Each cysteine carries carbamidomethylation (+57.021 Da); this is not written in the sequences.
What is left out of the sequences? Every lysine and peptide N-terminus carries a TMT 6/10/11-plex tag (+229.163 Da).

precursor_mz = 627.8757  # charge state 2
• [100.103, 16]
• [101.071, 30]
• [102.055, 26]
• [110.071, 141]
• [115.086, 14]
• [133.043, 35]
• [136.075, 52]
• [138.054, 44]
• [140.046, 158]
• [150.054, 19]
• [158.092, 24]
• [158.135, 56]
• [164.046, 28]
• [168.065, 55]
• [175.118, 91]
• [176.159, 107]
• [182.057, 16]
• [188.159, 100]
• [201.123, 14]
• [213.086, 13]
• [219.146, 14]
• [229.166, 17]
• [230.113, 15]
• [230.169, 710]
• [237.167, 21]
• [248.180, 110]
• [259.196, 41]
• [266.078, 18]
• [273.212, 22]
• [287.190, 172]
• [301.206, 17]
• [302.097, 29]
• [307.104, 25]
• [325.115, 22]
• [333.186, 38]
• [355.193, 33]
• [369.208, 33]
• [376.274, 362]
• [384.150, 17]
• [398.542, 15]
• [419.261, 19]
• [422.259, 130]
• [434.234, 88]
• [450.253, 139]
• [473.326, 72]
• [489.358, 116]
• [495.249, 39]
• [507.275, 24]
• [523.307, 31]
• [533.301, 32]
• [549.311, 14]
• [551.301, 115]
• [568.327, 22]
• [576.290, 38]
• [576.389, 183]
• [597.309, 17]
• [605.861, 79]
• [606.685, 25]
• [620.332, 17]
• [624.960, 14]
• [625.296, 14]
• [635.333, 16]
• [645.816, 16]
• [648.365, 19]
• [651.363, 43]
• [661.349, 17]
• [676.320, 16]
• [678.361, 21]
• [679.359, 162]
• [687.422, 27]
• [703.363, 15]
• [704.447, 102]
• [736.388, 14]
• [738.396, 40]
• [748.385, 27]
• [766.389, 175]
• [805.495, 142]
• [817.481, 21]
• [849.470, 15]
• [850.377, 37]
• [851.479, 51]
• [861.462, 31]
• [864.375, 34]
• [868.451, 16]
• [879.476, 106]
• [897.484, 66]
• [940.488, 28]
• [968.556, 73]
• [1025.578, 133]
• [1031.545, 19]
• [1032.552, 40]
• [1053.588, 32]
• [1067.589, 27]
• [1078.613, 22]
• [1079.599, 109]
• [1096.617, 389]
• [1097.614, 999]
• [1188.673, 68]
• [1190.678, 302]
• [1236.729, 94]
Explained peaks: y1+ +K 376.274, y2+ +L 489.358, y3+ +S 576.389, y4+ +Q 704.447, y5+ +T 805.495, y6+ +Y 968.556, b1+ +G 287.190, b2+ +Y 450.253, b3+ +T 551.301, b4+ +Q 679.359, b5+ +S 766.389, b6+ +L 879.476, y4-NH3+ 687.422, b4-H2O+ 661.349, b5-H2O+ 748.385, b6-H2O+ 861.462, a1+ 259.196, a2+ 422.259, a3+ 523.307, a4+ 651.363, a5+ 738.396, a6+ 851.479, immonium Q 101.071, immonium Y 136.075, cleaved tag 230.169
Proposed sequence: GYTQSLK
Reliability: 99%
Calculated mass: 1253.7385 Da
Share of listed intensity explained: 41%
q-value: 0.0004
Source protein: Vacuolar protein sorting-associated protein 51 homolog (NEMVEDRAFT_v1g123181, A7SLY1)
Measured neutral mass: 1253.737 Da
Order not fixed by the main ion series: none

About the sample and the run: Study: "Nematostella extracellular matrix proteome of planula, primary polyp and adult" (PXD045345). Source organism: Nematostella vectensis. The sample: material: decellularized mesoglea (extracellular matrix). For digestion, trypsin was used. For these measurements the instrument was Q Exactive.